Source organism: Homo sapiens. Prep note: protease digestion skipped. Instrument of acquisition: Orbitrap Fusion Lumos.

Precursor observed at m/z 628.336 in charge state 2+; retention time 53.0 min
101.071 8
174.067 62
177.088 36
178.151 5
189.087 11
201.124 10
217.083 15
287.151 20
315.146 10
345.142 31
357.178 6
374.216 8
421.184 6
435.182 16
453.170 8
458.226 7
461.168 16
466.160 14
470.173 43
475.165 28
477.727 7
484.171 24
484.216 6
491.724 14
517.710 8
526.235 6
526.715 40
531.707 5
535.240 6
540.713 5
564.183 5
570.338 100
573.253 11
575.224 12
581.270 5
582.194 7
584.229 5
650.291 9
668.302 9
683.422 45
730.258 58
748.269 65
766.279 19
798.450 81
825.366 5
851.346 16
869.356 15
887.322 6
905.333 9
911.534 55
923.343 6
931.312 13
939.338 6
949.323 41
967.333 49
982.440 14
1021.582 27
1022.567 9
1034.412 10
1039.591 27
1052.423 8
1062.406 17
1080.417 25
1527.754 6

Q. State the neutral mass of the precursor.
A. From (m/z − 1.00728) × 2 we get 1254.657 Da.

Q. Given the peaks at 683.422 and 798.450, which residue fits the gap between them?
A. A residue mass of 115.027, that of aspartate (D), matches the observed gap of 115.028.

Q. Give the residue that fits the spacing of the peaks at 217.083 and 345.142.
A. The residue matching the gap of 128.059 is glutamine (Q), residue mass 128.059.

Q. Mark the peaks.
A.
m/z 374.22: y3
m/z 570.34: y5
m/z 683.42: y6
m/z 798.45: y7
m/z 911.53: y8
m/z 1039.59: y9
m/z 217.08: b2
m/z 345.14: b3
m/z 458.23: b4
m/z 573.25: b5
m/z 1021.58: y9-H2O
m/z 1022.57: y9-NH3
m/z 189.09: a2
m/z 357.18: QLD internal
m/z 101.07: imm. Q

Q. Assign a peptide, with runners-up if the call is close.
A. SEQLDLPVRQA
Probability correct: 99%